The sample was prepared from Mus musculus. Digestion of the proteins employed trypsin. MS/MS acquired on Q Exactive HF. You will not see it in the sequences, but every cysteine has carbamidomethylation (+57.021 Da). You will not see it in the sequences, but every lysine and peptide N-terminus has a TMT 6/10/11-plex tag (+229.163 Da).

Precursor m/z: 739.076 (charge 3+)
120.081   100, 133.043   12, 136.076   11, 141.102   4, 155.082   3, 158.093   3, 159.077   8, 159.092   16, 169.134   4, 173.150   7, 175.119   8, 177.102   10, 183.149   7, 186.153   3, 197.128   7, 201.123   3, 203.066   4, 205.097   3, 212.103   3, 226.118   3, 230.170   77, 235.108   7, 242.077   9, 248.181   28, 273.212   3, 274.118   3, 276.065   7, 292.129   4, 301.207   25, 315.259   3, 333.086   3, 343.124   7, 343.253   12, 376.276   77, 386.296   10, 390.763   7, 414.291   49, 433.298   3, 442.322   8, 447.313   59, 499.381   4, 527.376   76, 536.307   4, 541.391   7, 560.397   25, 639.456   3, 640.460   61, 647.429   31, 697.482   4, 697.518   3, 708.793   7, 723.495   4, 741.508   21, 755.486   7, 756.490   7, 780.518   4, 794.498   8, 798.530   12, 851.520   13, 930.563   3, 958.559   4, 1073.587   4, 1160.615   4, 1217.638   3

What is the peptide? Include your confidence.
AILITGCDSGFGFSLAK
P(correct): 0.99

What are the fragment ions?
{"immonium F": 120.08, "immonium C(cam)": 133.04, "internal-TG": 159.08, "internal-GF-28": 177.10, "internal-SL": 201.12, "internal-DS": 203.07, "internal-GF": 205.10, "tag ion": 230.17, "internal-FS": 235.11, "a1": 273.21, "internal-SGF-18": 274.12, "internal-CD": 276.07, "internal-SGF": 292.13, "b1": 301.21, "internal-GCD": 333.09, "y1": 376.28, "a2": 386.30, "b2": 414.29, "y2": 447.31, "a3": 499.38, "b3": 527.38, "y3": 560.40, "b4": 640.46, "y4": 647.43, "b5-18": 723.50, "b5": 741.51, "b6-18": 780.52, "y5": 794.50, "b6": 798.53, "y6": 851.52, "a7": 930.56, "b7": 958.56, "b8": 1073.59, "b9": 1160.62, "b10": 1217.64}

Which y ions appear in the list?
y1, y2, y3, y4, y5 and y6.